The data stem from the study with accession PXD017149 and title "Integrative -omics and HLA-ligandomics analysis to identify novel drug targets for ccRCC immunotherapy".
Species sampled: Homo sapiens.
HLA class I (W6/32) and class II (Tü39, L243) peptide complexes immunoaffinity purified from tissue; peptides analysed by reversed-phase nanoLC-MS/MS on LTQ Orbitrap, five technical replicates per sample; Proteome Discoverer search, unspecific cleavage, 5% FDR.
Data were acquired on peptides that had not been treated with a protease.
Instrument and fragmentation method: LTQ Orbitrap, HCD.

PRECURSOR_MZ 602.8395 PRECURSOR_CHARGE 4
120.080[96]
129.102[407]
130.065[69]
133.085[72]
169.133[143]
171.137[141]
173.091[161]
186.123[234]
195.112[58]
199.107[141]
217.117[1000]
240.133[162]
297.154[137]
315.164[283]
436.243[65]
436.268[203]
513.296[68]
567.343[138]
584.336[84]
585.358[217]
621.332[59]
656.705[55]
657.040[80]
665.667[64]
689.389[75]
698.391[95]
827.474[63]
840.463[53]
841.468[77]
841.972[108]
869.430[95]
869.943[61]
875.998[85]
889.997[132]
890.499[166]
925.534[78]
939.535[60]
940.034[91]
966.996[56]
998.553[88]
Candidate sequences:
#1 GKEPGLQIWRVEKFDLVPVPT	0.90
Theoretical neutral mass: 2407.3264 Da | Bond coverage: 5 of 20 | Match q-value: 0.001 | Organism: Homo sapiens | Order not fixed by the main ion series: G1-K2, P4-V17, P20-T21
What each peak is: imm. F 120.080, b2 186.123, y2-H2O 199.107, y2 217.117, b3-H2O 297.154, b3 315.164, b18^3 698.391, y14-NH3^2 841.468, y14-NH3^2+i 841.972, b17^2 998.553